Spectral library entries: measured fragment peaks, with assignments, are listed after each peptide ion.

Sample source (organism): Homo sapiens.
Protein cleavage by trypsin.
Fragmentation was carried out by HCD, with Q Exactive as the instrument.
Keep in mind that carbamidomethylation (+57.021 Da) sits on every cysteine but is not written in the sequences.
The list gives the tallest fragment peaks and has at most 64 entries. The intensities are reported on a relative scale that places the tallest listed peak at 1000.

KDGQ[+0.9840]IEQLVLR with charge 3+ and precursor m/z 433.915
<peaks>
x:387.272 | h:1000 | assignment:y3
x:500.356 | h:778 | assignment:y4
x:288.204 | h:527 | assignment:y2
x:628.417 | h:410 | assignment:y5
x:611.391 | h:317 | assignment:y5-NH3
x:271.177 | h:314 | assignment:y2-NH3
x:430.193 | h:277 | assignment:b4
x:395.149 | h:274
x:543.278 | h:248 | assignment:b5
x:403.662 | h:230
x:722.421 | h:222
x:412.183 | h:219 | assignment:b4-H2O
x:515.283 | h:213 | assignment:a5
x:244.130 | h:205 | assignment:b2
x:185.166 | h:163 | assignment:internal-LV-CO
x:302.099 | h:147 | assignment:internal-DGQ[+0.9840]
x:395.644 | h:145
x:394.173 | h:143
x:672.316 | h:139 | assignment:b6
x:213.160 | h:137 | assignment:internal-LV
x:525.268 | h:126 | assignment:b5-H2O
x:305.705 | h:123
x:199.180 | h:115
x:382.160 | h:113
x:197.128 | h:113
x:195.112 | h:111
x:757.452 | h:109 | assignment:y6
x:429.207 | h:102
x:689.345 | h:101
x:189.087 | h:97
x:240.096 | h:93 | assignment:internal-EQ-H2O
x:226.118 | h:89 | assignment:b2-H2O
x:800.372 | h:85 | assignment:b7
x:370.244 | h:81 | assignment:y3-NH3
x:542.293 | h:79
x:217.081 | h:77
x:396.141 | h:76
x:367.161 | h:76
x:382.653 | h:70
x:341.216 | h:67 | assignment:internal-QLV
x:497.273 | h:66
x:610.401 | h:65
x:234.144 | h:65
x:324.144 | h:64
x:671.334 | h:64
x:308.159 | h:62
x:207.113 | h:61
x:301.150 | h:60 | assignment:b3
x:644.325 | h:59 | assignment:a6
x:355.162 | h:58
x:224.139 | h:56
x:258.107 | h:55 | assignment:internal-EQ
x:357.213 | h:53
x:384.187 | h:52
x:740.430 | h:52 | assignment:y6-NH3
x:366.178 | h:50
x:323.206 | h:49
x:739.442 | h:47 | assignment:y6-H2O
x:338.181 | h:46
x:244.166 | h:46
x:214.155 | h:45
x:425.162 | h:45
x:212.138 | h:43
x:677.386 | h:43
</peaks>
Certainty: very high